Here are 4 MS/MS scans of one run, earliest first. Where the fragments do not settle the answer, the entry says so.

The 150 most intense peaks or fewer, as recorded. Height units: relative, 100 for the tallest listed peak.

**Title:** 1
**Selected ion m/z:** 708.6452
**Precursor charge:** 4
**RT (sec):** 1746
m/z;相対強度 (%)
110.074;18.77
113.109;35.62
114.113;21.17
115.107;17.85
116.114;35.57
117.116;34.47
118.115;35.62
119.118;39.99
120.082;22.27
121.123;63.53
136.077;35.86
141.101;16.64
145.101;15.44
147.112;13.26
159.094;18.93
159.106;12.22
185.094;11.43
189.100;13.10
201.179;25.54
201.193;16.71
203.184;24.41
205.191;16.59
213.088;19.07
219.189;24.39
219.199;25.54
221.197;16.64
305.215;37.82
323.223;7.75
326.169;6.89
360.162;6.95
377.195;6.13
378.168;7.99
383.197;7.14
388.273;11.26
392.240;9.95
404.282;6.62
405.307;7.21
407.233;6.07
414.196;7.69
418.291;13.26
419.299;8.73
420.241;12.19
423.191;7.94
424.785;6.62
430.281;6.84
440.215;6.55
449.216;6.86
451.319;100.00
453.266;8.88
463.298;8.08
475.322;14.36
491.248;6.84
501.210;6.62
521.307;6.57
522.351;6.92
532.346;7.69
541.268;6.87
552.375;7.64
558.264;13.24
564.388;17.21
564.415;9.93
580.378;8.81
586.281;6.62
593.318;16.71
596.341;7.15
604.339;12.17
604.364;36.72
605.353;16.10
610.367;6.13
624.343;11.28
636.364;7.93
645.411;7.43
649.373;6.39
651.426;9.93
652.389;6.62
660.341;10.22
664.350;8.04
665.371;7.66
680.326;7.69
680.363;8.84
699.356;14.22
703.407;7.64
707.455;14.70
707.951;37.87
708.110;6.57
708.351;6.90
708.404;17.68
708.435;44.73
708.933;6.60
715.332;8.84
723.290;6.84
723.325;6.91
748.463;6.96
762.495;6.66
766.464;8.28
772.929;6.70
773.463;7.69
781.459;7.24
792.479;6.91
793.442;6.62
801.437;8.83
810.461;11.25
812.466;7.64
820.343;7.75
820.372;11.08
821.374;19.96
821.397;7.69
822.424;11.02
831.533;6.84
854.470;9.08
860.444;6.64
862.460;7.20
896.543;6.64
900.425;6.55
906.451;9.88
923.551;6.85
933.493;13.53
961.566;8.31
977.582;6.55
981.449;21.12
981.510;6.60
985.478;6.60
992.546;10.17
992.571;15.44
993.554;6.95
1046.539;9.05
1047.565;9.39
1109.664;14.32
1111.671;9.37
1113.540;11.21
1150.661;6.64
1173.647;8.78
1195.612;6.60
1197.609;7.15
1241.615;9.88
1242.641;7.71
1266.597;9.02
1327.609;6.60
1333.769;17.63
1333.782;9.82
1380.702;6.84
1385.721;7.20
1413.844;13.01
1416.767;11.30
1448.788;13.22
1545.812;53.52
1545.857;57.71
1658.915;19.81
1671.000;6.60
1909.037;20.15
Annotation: 113.109 -> reporter ion; 114.113 -> reporter ion; 115.107 -> reporter ion; 116.114 -> reporter ion; 117.116 -> reporter ion; 118.115 -> reporter ion; 119.118 -> reporter ion; 136.077 -> imm Y; 305.215 -> cleaved tag; 326.169 -> internal LPD; 378.168 -> internal FET; 405.307 -> a1; 424.785 -> y4++; 440.215 -> internal PDLN; 451.319 -> y1; 491.248 -> internal FETL; 552.375 -> a2; 580.378 -> b2; 793.442 -> b4-NH3; 810.461 -> b4; 831.533 -> y4-NH3; 854.470 -> b12-H2O++; 923.551 -> b5; 992.571 -> b6-H2O; 1173.647 -> b7; 1333.769 -> y8; 1448.788 -> y9; 1545.857 -> y10; 1909.037 -> y13
Candidate sequences:
1) [iTRAQ8plex]-KFETLSYLPDLNEEQLRK[iTRAQ8plex]	very low, 35%
2) K[iTRAQ8plex]FETLSYLPDLNEEQLRK[iTRAQ8plex]	very low, 30%
3) another sequence or form	very low, 35%
The site of the modification is ambiguous.

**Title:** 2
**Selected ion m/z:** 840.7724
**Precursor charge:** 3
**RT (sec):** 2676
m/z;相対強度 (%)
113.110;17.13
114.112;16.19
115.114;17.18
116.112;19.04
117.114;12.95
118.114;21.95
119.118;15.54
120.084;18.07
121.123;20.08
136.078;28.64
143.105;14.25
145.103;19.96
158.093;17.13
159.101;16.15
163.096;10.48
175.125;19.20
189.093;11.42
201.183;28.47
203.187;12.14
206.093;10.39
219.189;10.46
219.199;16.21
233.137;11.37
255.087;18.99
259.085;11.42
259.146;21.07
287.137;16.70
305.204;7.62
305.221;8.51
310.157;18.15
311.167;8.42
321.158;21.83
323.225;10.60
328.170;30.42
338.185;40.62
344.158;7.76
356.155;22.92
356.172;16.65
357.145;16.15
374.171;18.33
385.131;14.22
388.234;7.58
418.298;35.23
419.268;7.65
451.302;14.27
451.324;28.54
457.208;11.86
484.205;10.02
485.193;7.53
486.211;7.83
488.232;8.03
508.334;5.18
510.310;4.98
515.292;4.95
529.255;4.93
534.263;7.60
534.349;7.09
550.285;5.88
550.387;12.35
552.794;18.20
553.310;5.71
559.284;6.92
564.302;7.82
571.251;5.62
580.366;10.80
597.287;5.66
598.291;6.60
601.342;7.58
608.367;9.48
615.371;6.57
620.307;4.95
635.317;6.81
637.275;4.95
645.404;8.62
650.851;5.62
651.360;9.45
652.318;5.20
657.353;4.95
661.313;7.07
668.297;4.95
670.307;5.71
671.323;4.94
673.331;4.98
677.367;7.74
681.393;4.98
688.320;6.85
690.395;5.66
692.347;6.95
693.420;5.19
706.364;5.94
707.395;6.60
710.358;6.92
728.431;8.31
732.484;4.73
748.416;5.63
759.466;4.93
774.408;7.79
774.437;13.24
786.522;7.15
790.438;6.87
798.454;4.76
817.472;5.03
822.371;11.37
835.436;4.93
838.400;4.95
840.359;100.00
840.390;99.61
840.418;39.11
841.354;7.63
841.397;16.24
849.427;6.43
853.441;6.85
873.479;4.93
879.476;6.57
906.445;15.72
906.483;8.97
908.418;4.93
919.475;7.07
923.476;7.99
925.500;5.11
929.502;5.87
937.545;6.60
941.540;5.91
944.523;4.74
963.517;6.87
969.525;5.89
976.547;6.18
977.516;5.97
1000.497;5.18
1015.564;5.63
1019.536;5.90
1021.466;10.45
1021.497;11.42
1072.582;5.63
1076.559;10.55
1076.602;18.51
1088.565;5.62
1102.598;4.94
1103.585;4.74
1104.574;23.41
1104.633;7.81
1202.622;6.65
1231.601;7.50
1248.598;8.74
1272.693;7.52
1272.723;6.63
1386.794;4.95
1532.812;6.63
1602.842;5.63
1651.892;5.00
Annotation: 113.110 -> reporter ion; 114.112 -> reporter ion; 115.114 -> reporter ion; 116.112 -> reporter ion; 117.114 -> reporter ion; 118.114 -> reporter ion; 119.118 -> reporter ion; 158.093 -> y1-NH3; 418.298 -> b1; 534.263 -> y4; 559.284 -> y10-NH3++; 635.317 -> y5; 748.416 -> y6; 774.437 -> b5; 906.483 -> y8; 944.523 -> b7; 1015.564 -> b8; 1021.497 -> y9; 1072.582 -> b9; 1231.601 -> y11-NH3; 1272.723 -> b11
Candidate sequences:
1) [iTRAQ8plex]-LPGSDVAAGSINLN[Deamidated]GTLTMEVR	low, 40%
2) another sequence or form	low, 60%

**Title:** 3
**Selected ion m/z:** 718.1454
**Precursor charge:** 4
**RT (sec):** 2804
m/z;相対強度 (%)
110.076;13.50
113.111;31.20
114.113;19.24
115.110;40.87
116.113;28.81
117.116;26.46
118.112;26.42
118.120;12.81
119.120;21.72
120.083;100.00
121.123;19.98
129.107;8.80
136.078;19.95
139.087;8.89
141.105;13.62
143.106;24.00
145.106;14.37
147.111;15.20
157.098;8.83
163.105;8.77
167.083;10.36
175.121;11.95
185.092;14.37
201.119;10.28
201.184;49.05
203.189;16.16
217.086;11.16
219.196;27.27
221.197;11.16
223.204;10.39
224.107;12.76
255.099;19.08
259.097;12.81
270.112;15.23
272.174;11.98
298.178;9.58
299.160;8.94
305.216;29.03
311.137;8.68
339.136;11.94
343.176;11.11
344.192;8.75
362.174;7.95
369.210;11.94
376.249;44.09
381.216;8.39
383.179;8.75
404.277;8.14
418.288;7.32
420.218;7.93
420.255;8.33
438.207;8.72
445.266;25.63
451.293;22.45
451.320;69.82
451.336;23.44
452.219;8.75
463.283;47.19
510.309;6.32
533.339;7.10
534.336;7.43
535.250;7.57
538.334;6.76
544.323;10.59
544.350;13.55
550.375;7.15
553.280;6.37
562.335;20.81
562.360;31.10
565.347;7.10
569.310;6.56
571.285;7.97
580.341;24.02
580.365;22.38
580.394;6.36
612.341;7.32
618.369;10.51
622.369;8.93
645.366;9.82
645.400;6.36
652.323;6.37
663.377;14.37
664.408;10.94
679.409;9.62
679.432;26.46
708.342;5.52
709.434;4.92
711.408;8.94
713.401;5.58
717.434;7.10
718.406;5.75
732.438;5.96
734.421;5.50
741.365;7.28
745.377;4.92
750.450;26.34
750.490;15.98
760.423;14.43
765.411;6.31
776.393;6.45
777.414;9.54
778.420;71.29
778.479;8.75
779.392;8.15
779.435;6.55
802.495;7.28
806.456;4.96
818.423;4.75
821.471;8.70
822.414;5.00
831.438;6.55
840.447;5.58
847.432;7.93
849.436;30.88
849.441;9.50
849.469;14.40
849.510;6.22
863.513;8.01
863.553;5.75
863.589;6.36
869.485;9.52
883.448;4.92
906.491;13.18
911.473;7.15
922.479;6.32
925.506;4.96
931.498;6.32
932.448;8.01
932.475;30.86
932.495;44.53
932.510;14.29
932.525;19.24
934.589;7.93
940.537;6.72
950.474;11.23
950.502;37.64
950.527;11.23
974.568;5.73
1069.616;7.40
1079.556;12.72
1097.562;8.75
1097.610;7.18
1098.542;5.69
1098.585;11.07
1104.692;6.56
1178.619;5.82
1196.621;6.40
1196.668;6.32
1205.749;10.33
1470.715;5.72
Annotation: 113.111 -> reporter ion; 114.113 -> reporter ion; 115.110 -> reporter ion; 116.113 -> reporter ion; 117.116 -> reporter ion; 118.112 -> reporter ion; 118.120 -> reporter ion; 119.120 -> reporter ion; 298.178 -> internal PSL; 305.216 -> cleaved tag; 376.249 -> b1; 445.266 -> b2-H2O; 451.320 -> y1; 463.283 -> b2; 544.350 -> b3-H2O; 562.360 -> b3; 580.365 -> y2; 645.400 -> b4-H2O; 679.432 -> y3; 760.423 -> b5-H2O; 778.420 -> b5; 821.471 -> a6; 831.438 -> b6-H2O; 849.469 -> b6; 863.553 -> y5; 932.495 -> b7-H2O; 934.589 -> y6; 950.502 -> b7; 1079.556 -> b8-H2O; 1097.562 -> b8; 1104.692 -> y8; 1178.619 -> b9-H2O; 1196.668 -> b9; 1205.749 -> y9
Candidate sequences:
1) [iTRAQ8plex]-ASVTDATFVNGPSLTGLALAVEK[iTRAQ8plex]	very high, 99%
Calculated monoisotopic mass: 2868.6058 Da | Error: -18.6 ppm

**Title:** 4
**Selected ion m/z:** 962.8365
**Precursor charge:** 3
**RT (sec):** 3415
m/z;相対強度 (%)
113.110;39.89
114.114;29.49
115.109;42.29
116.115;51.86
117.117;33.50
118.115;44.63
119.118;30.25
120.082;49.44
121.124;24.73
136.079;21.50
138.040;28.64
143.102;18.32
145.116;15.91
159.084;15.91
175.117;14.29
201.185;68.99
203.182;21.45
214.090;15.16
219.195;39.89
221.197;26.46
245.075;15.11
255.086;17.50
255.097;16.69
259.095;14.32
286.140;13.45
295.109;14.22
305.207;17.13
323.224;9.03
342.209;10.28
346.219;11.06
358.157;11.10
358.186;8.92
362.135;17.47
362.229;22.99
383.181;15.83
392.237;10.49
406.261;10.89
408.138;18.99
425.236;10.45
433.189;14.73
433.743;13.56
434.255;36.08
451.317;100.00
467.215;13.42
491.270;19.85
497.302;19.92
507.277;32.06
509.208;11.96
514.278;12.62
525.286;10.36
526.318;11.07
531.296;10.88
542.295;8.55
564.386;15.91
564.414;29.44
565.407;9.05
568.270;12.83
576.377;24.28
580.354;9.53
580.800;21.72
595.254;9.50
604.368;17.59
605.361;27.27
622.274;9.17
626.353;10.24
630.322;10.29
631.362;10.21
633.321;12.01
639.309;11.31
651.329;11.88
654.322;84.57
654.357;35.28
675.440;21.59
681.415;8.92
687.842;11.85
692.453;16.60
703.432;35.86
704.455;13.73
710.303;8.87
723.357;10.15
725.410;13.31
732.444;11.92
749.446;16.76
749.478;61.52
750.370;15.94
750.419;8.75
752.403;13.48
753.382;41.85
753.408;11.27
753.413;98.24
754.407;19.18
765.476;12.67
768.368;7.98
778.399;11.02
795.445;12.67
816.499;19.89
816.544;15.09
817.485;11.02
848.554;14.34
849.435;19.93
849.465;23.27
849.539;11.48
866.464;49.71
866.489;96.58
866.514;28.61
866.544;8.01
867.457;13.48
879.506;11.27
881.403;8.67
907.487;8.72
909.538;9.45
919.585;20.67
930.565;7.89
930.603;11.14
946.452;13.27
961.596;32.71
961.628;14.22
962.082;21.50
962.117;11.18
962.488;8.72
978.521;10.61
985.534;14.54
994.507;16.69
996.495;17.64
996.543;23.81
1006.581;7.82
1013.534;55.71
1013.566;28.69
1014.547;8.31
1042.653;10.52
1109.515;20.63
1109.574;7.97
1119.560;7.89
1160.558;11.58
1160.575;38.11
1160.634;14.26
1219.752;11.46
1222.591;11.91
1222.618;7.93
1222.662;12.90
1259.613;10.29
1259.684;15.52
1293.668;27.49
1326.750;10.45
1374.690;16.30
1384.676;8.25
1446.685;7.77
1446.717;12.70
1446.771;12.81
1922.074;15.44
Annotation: 113.110 -> reporter ion; 114.114 -> reporter ion; 115.109 -> reporter ion; 116.115 -> reporter ion; 117.117 -> reporter ion; 118.115 -> reporter ion; 119.118 -> reporter ion; 136.079 -> imm Y; 286.140 -> internal VDA; 358.157 -> internal IDE; 362.135 -> internal M[Oxidation]VD; 362.229 -> b1; 408.138 -> internal DEY; 451.317 -> y1; 497.302 -> a2; 507.277 -> b2-H2O; 509.208 -> internal FM[Oxidation]VD; 525.286 -> b2; 626.353 -> a3; 675.440 -> y3-NH3; 692.453 -> y3; 725.410 -> a4; 732.444 -> y4-NH3; 749.478 -> y4; 753.413 -> b4; 848.554 -> y5; 866.489 -> b5; 919.585 -> y6; 1013.566 -> b6; 1160.575 -> b7; 1259.684 -> b8; 1374.690 -> b9
Candidate sequences:
1) [iTRAQ8plex]-GYEVLFM[Oxidation]VDAIDEYAVGQLK[iTRAQ8plex] via the M+2 peak	high, 95%
Calculated monoisotopic mass: 2883.5190 Da

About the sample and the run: Species: Arachis hypogaea. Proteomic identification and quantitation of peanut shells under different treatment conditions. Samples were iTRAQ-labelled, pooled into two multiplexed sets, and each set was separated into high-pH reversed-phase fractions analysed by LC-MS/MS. Experimental condition: run type: fraction series; material: shell; extract: high-pH reversed-phase peptide fraction; itraq channels: mixed treatment conditions. Proteolytic enzyme: trypsin. Tandem mass spectra were obtained on TripleTOF 5600.